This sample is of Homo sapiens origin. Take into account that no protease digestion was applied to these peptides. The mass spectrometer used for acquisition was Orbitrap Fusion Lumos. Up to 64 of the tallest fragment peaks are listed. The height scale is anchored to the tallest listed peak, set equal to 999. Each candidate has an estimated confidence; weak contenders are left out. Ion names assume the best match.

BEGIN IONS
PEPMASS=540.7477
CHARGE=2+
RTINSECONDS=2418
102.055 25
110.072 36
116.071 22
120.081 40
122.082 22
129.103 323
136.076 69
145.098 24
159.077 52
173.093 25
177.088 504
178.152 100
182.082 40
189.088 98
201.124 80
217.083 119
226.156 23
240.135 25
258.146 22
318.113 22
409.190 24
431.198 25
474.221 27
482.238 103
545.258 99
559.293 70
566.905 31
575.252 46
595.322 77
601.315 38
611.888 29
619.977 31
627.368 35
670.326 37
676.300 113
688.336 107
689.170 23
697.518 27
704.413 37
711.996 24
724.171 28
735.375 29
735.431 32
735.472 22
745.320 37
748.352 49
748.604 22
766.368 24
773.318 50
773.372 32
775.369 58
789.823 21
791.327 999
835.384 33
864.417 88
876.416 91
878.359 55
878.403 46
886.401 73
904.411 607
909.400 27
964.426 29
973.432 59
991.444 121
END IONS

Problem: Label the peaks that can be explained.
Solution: [(177.088, "y2"), (735.375, "y7"), (864.417, "y8"), (217.083, "b2"), (474.221, "b4"), (545.258, "b5"), (676.300, "b6"), (791.327, "b7"), (904.411, "b8"), (991.444, "b9"), (159.077, "y2-H2O"), (773.318, "b7-H2O"), (886.401, "b8-H2O"), (973.432, "b9-H2O"), (189.088, "a2"), (876.416, "a8"), (201.124, "internal IS"), (240.135, "internal EK-H2O"), (258.146, "internal EK"), (318.113, "internal AMD"), (431.198, "internal AMDI"), (102.055, "immonium E")]

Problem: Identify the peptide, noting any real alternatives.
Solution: SEEKAMDISA
Match probability: 99%